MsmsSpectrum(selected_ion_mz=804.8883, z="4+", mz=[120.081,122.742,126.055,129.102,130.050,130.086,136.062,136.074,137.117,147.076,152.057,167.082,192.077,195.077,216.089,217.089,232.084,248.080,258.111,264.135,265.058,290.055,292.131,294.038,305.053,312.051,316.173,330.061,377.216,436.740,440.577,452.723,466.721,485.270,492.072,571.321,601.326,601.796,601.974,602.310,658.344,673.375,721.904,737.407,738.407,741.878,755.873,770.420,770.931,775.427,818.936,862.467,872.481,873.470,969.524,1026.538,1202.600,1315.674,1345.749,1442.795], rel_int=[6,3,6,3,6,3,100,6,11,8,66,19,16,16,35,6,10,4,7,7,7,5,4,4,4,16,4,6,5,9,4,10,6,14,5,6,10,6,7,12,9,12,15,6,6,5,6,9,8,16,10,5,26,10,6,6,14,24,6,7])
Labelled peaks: no assignments
Candidates, best first: unassigned

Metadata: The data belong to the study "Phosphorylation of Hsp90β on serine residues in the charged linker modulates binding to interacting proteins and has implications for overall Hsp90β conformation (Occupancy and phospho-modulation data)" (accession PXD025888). Biological source: Homo sapiens. The mass spectrometer was Orbitrap Fusion.